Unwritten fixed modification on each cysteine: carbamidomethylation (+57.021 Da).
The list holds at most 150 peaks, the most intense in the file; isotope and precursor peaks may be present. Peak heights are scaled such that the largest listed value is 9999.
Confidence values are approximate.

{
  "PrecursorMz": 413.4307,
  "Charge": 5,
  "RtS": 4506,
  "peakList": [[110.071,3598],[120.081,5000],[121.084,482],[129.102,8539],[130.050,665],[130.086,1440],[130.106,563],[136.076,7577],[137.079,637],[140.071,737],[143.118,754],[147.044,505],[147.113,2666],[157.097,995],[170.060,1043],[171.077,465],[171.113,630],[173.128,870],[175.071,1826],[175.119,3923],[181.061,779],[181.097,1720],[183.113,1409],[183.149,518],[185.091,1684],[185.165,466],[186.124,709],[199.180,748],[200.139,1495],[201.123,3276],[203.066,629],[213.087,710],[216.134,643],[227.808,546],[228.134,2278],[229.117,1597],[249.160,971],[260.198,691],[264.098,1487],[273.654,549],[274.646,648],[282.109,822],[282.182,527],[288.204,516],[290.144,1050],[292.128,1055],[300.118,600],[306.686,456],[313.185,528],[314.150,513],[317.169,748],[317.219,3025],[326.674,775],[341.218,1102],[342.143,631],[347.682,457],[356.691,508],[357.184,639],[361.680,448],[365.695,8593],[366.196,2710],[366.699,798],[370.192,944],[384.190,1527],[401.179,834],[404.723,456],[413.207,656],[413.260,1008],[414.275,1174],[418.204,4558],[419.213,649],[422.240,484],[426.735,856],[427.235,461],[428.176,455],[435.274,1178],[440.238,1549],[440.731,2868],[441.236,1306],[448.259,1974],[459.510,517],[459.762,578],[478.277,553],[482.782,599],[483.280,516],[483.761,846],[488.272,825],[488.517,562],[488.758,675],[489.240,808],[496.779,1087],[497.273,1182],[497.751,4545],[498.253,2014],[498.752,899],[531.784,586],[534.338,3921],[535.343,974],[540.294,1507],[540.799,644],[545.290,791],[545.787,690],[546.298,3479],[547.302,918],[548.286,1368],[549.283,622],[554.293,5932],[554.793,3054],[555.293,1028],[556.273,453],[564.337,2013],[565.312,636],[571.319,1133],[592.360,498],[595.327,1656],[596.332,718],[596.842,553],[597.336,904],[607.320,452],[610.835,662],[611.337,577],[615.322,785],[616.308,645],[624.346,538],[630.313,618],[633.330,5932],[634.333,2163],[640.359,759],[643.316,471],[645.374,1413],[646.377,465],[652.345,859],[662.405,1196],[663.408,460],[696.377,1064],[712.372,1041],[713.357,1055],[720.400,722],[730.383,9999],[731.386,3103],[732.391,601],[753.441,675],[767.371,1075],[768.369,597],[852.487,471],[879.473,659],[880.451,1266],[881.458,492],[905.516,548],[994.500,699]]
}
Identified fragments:
y1 +R	175.119
y2 +D	290.144
y3 +Q	418.204
y4 +K	546.298
y4^2	273.654
y5 +S	633.330
y5^2	317.169
y6 +P	730.383
y6^2	365.695
y7^2 +I	422.240
b2 +LD	229.117
b6	630.313
b8 +LH	880.451
b8^2	440.731
b9^2 +I	497.273
b10^2 +N	554.293
b11^2 +L	610.835
y3-NH3	401.179
y5-H2O	615.322
y5-NH3	616.308
y6-H2O	712.372
y6-NH3	713.357
y6-H2O^2	356.691
y6-NH3^2	357.184
b9-NH3^2	488.758
b10-H2O^2	545.290
a2	201.123
internal PS-CO	157.097
internal DS-CO	175.071
internal PS	185.091
internal GK	186.124
internal IN-CO	200.139
internal DS	203.066
internal SK	216.134
internal IN	228.134
internal PSK	313.185
internal INL	341.218
internal LHIN	478.277
internal PSKQD	556.273
Imm-H	110.071
y6^2 13C	366.196
y6^2 13C2	366.699
b8^2 13C	441.236
b10-H2O^2 13C	545.787
y4 13C	547.302
b10^2 13C	554.793
b10^2 13C2	555.293
b11^2 13C	611.337
y5 13C	634.333
y6 13C	731.386
y6 13C2	732.391
b8 13C	881.458
Sequence: LDSGKELHINLIPSKQDR
Reliability: 0.98
Modifications: none
Elemental formula: C89H151N27O29
Theoretical neutral mass: 2062.1171 Da
Matched intensity: 47%
Bonds covered: 12 of 17
Protein: Heat shock protein HSP 90-alpha (Hsp90aa1, P07901)
Residues: 70-87
Protein's organism: Mus musculus
Likely interfering peptide: ETFMGLK/2 at m/z 413.21, with y1 147.113, y2 260.198, y3 317.219, y4 448.259, y5 595.327, y6 696.377

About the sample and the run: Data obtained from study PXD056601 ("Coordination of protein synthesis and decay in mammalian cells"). Material from Mus musculus was analysed. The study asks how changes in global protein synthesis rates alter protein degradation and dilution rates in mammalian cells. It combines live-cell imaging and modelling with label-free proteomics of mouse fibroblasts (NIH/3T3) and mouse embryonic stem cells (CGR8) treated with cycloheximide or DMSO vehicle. Enzyme used for proteolysis: trypsin. Mass spectrometer: Orbitrap Exploris 480. Fragmentation method: HCD.